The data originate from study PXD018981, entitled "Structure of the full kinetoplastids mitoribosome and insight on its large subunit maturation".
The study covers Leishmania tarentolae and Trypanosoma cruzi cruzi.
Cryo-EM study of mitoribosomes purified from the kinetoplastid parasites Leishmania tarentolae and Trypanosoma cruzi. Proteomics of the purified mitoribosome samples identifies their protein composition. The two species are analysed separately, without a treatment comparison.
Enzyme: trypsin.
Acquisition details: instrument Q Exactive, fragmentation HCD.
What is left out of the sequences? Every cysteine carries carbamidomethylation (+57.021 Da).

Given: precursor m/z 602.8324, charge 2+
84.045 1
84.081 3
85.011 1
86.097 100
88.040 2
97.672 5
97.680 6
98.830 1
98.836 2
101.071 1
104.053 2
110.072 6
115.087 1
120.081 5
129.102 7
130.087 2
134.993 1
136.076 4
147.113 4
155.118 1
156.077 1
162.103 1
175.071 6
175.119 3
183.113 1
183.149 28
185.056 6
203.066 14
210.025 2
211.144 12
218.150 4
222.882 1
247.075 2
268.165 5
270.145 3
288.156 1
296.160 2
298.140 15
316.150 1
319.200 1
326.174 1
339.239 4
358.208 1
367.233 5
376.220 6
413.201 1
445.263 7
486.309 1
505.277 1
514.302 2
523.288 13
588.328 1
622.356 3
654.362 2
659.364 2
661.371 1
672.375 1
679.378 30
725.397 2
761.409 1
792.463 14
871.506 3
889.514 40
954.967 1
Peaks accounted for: {"immonium K-NH3": 84.08, "immonium L/I": 86.10, "a1": 88.04, "immonium F": 120.08, "y1-H2O": 129.10, "y1-NH3": 130.09, "y1": 147.11, "a2": 175.07, "int(LP-CO)": 183.15, "b2-H2O": 185.06, "b2": 203.07, "int(LP)": 211.14, "y2": 218.15, "int(PLG)": 268.17, "a3": 288.16, "b3-H2O": 298.14, "b3": 316.15, "y3": 319.20, "y4-H2O": 358.21, "int(PLGV)": 367.23, "y4": 376.22, "b4": 413.20, "y9 2+": 445.26, "y5-H2O": 505.28, "int(PLGVF)": 514.30, "y5": 523.29, "y6": 622.36, "y7-H2O": 661.37, "y7": 679.38, "y8": 792.46, "y9-H2O": 871.51, "y9": 889.51}
Interpretation: DSLPLGVFGTAK [0.99]
Calculated monoisotopic mass: 1203.6499 Da | Precursor mass error: +0.3 ppm | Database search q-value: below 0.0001 | Protein: Uncharacterized protein (LtaPh_2808600, A0A640KKI8) | Residues: 364-375 | Taxon: Leishmania tarentolae | Precursor neutral mass: 1203.650 Da | Order not fixed by the main ion series: D1-S2